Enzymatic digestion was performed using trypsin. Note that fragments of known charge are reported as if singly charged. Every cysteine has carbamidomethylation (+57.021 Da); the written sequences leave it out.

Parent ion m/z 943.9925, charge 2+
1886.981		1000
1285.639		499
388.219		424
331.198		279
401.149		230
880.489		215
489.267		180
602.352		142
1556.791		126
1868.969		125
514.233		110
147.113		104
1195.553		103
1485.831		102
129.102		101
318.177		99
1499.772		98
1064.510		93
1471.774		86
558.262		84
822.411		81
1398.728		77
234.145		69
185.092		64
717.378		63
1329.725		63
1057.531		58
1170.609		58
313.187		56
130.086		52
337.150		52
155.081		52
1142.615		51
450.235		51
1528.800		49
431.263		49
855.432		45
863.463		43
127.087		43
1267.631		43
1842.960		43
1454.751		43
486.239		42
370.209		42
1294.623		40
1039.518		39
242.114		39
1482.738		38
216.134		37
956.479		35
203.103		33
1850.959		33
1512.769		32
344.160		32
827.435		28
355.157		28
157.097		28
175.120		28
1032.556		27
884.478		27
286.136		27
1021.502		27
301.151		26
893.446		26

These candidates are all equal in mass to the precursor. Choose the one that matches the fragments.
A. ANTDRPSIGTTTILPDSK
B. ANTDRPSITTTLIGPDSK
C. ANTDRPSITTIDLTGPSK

Option: C; peptide: ANTDRPSITTIDLTGPSK. Matched b and y fragment ions: 8 for A, 10 for B and 19 for C.

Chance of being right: 0.99
Annotated peaks: {"int(GP-CO)": 127.09, "y1-H2O": 129.10, "y1-NH3": 130.09, "y1": 147.11, "int(GP)": 155.08, "int(PS-CO)": 157.10, "int(PS)": 185.09, "int(TT)": 203.10, "y2-H2O": 216.13, "y2": 234.15, "int(GPS)": 242.11, "y3-H2O": 313.19, "y3": 331.20, "y4-H2O": 370.21, "y4": 388.22, "y5": 489.27, "b5": 558.26, "y6": 602.35, "y7": 717.38, "a8": 827.44, "b8": 855.43, "b9": 956.48, "y10": 1032.56, "b10-H2O": 1039.52, "b10": 1057.53, "a11": 1142.62, "b11": 1170.61, "b12-H2O": 1267.63, "b12": 1285.64, "y13": 1329.73, "b13": 1398.73, "a14": 1471.77, "b14-NH3": 1482.74, "y14": 1485.83, "b14": 1499.77, "a15": 1528.80, "b15": 1556.79, "p": 1886.98}